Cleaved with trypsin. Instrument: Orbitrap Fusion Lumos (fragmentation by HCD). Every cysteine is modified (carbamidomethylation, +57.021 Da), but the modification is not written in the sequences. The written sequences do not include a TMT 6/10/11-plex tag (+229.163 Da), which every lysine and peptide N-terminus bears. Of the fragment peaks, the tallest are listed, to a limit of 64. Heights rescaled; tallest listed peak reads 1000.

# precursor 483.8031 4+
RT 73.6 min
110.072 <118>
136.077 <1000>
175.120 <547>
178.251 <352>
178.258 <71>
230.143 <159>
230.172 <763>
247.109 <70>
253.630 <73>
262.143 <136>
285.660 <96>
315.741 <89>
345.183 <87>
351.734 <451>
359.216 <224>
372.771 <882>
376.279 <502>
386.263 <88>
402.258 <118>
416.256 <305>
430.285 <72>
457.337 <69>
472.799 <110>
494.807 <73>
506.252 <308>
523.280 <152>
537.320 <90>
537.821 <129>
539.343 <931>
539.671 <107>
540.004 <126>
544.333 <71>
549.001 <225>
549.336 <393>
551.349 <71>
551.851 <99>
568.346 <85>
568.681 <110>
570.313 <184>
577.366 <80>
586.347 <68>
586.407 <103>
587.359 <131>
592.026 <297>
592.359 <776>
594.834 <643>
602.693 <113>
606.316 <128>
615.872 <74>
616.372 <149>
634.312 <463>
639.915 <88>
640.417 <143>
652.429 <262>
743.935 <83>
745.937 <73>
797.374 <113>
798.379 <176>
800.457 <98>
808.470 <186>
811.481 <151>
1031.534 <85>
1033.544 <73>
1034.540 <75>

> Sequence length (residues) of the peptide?
Residues: 10.

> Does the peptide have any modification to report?
No, none to report.

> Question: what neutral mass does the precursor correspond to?
Result 1931.183 Da; calc: (m/z − 1.00728) × 4.

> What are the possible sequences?
KDELEDVKIR, very high, 99%

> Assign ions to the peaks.
175.120: y1+
230.172: cleaved tag
351.734: b2++
372.771: y4++
416.256: b3++
430.285: y5++
472.799: b4++
494.807: y6++
537.320: b5++
549.001: b8+++
549.336: b8+++ iso1
551.349: y7++
594.834: b6++
615.872: y8++

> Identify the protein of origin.
Probable butyrate:acetyl-CoA coenzyme A-transferase (Dhaf_2858, B8FXG2), residues 48 to 57.